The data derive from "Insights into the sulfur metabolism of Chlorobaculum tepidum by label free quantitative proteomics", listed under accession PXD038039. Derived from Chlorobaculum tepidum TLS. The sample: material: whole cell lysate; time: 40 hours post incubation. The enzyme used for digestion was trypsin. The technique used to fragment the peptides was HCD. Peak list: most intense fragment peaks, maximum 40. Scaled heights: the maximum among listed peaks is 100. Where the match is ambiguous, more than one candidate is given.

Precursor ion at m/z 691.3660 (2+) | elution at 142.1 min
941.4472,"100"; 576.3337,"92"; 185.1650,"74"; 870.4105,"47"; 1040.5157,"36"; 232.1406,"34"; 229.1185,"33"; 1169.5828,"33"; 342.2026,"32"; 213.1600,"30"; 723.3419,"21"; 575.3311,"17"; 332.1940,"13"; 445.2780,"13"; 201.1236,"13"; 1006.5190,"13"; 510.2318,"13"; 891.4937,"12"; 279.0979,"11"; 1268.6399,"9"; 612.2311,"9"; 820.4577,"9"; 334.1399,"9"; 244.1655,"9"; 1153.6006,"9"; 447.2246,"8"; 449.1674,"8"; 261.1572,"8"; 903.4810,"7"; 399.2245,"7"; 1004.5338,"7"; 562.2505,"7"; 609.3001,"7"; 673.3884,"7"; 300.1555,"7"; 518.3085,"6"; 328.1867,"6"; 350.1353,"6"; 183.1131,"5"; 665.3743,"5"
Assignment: LDLVAFNVYDGR
Confidence in the match: fairly high, 90%
Modified residues: none | Elemental formula: C63H96N16O19 | Calculated mass: 1380.7038 Da | Intensity explained: 60% | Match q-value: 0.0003 | Species: Chlorobaculum tepidum | Order not shown by the fragments: L1-D2, Y9-D10, G11-R12
Peak labels: 232.1406 y2; 510.2318 y4; 609.3001 y5; 723.3419 y6; 870.4105 y7; 941.4472 y8; 1040.5157 y9; 1153.6006 y10; 229.1185 b2; 342.2026 b3; 201.1236 a2; 185.1650 int. LV-CO; 213.1600 int. LV; 279.0979 int. YD; 328.1867 int. DLV; 399.2245 int. DLVA